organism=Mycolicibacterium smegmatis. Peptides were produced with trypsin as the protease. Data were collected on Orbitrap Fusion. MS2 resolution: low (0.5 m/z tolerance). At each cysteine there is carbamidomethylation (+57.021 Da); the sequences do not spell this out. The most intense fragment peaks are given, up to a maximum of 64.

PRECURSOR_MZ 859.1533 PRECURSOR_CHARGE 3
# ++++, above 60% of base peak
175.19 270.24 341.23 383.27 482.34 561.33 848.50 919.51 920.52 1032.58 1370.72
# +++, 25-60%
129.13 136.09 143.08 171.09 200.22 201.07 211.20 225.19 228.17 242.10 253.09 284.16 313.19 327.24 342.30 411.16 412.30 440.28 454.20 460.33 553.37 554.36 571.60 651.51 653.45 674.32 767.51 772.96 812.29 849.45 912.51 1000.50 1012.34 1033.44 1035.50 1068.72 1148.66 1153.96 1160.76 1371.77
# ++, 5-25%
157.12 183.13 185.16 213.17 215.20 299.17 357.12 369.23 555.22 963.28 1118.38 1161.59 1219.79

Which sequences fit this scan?
LGVAVLVTSLHDPLQLASSITAVDR (secure)

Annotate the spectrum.
a2+: 143.08
y1-H2O+: 157.12
b2+: 171.09
y1+: 175.19
a3+: 242.10
b3+: 270.24
b4+: 341.23
b5+: 440.28
y4+: 460.33
b6+: 553.37
y5+: 561.33
y6+: 674.32
y15++: 812.29
y8+: 848.50
y8+ 13C: 849.45
y9+: 919.51
y19++: 1012.34
y10+: 1032.58
y10+ 13C: 1033.44
y20++: 1068.72
y21++: 1118.38
y22++: 1153.96
y11+: 1160.76
y11+ 13C: 1161.59
y13+: 1370.72
y13+ 13C: 1371.77

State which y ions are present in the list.
y1, y4, y5, y6, y8, y9, y10, y11, y13, y15, y19, y20, y21 and y22.

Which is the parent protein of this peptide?
Luciferase-like domain-containing protein (MSMEG_1475, A0QSG9), residues 84 to 108; it is shared, with other genes numbering 1.